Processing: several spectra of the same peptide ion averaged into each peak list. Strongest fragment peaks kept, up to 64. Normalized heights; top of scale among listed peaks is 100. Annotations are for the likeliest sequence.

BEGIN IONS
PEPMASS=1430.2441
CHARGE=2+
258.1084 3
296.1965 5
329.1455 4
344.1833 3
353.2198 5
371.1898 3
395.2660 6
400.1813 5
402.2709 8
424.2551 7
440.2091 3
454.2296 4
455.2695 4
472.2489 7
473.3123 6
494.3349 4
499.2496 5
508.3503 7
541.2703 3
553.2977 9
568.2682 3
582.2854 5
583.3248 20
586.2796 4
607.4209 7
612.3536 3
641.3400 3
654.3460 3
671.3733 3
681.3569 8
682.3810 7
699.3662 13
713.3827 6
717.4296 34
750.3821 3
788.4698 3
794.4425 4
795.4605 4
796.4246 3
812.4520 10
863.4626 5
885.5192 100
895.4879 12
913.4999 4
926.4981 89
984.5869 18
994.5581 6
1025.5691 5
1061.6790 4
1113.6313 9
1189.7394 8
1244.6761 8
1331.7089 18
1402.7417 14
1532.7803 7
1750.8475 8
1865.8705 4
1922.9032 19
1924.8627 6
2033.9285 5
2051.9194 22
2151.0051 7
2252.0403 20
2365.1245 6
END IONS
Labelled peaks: 402.2709 y4 | 473.3123 y5 +A | 717.4296 y7 +PF | 788.4698 y8 +A | 885.5192 y9 +P | 984.5869 y10 +V | 1113.6313 y11 +E | 371.1898 b4 | 499.2496 b5 +Q | 586.2796 b6 +S | 699.3662 b7 +L | 812.4520 b8 +I | 913.4999 b9 +T | 568.2682 b6-H2O | 681.3569 b7-H2O | 794.4425 b8-H2O | 895.4879 b9-H2O | 994.5581 b10-H2O | 671.3733 a7 | 329.1455 internal AEQ | 400.1813 internal AAEQ | 472.2489 internal PFAGV | 541.2703 internal PAPFAG
Sequences that fit:
#1 VAAEQSLITVEGDKASM(ox)EVPAPFAGVVK (90%)
Modifications: oxidation on M17; Chemical formula: C126H207N31O42S; Calculated mass: 2858.4736 Da; Share of listed intensity explained: 42%; Bonds covered: 13 of 27; Protein: Dihydrolipoyllysine-residue acetyltransferase component of pyruvate dehydrogenase complex (aceF, P06959); Position in protein: 232-259

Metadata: The sample was prepared from Escherichia coli. Fragmented by HCD.